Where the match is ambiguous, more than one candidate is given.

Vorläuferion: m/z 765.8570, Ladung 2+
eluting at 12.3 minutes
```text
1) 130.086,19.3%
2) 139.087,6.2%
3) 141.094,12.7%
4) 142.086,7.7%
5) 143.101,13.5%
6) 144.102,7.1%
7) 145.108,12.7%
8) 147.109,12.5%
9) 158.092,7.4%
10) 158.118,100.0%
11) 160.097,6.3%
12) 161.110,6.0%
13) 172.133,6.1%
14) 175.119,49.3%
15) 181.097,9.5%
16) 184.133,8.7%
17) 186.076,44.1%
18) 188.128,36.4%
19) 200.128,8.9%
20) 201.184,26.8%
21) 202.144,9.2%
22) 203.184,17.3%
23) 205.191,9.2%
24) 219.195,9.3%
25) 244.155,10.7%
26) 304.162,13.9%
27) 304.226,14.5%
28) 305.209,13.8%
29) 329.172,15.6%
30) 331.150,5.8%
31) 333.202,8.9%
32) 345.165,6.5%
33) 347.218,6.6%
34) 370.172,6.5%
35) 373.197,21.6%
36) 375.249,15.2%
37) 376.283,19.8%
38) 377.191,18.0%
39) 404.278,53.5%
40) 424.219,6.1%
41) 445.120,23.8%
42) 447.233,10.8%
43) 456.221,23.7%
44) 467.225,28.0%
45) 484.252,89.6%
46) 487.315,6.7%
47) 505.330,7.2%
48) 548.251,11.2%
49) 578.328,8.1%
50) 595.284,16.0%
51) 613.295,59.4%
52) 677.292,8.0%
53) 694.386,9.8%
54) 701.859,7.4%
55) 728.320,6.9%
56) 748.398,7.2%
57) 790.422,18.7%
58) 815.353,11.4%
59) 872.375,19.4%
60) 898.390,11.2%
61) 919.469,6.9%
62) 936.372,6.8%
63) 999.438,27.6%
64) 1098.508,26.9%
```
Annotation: {"158.092": "y1-NH3", "175.119": "y1", "304.162": "y2", "305.209": "tag ion", "376.283": "a1", "404.278": "b1", "484.252": "y4-CH4SO", "487.315": "b2-H2O", "505.330": "b2", "548.251": "y4", "613.295": "y5-CH4SO", "677.292": "y5", "728.320": "y6-CH4SO", "790.422": "b5-CH4SO", "815.353": "y7-CH4SO", "919.469": "b6-CH4SO"}
ID: (itraq8)-VTM(ox)SDEPM(ox)ER
P(correct): 99%
Competing matches: none
Modified residues: an iTRAQ 8-plex tag on the N-terminus, oxidation on M3 and oxidation on M8
Chemical formula: C54[13C]7H103N16[15N]O24S2
Monoisotopic mass: 1529.7008 Da
Precursor mass error: -0.9 ppm
Backbone bonds with an ion: 6 of 9
Source protein: Consortin, connexin sorting protein (Cnst, A0A8I5ZKG8)
Residues: 365-374
Measured neutral mass: 1529.699 Da
Residues the ladder does not order: M3-D5, P7-M8

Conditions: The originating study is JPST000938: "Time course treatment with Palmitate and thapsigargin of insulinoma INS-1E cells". This one is from Rattus rattus. The sample: material: INS-1E insulinoma cells; strain: INS-1E. Cleaved with trypsin. Spectra from LTQ Orbitrap Velos, fragmentation method HCD.